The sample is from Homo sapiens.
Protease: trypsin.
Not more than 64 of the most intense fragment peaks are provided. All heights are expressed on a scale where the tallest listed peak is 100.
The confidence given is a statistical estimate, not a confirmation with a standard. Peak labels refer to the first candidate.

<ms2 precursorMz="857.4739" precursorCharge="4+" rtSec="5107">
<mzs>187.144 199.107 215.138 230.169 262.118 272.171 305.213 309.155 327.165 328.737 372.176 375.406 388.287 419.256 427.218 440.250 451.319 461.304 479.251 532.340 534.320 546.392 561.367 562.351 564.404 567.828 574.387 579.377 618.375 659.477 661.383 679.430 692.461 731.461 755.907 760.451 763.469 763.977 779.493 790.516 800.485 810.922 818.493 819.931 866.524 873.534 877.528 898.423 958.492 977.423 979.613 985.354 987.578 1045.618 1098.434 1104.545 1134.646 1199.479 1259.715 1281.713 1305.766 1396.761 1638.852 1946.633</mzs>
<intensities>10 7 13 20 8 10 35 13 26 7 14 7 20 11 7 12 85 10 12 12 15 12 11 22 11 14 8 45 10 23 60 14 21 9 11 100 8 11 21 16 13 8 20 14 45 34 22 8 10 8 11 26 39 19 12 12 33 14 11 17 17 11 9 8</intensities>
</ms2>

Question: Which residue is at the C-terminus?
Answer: Lysine (K)

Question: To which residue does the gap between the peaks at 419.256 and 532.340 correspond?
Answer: That is a gap of 113.084, so it matches leucine or isoleucine (L/I) (residue mass 113.084).

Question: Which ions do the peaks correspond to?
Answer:
y1 +K(+304.21) 451.319
y2 +Q 579.377
y3 +L 692.461
y4 +S 779.493
y5 +S 866.524
y6 +I 979.613
y9 +PTQ 1305.766
b1 +(+304.21)-N 419.256
b2 +L 532.340
b3 +E 661.383
b4 +V 760.451
b5 +L 873.534
b6 +N 987.578
b7 +F 1134.646
b8 +F 1281.713
y2-H2O 561.367
y2-NH3 562.351
int(PT) 199.107
int(NF) 262.118
int(PTQ-H2O) 309.155
int(PTQ) 327.165
int(IEE) 372.176
int(LPTQ) 440.250
cleaved tag 305.213

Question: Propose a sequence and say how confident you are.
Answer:
#1 (+304.21)-NLEVLNFFNNQIEELPTQISSLQK(+304.21) | 99%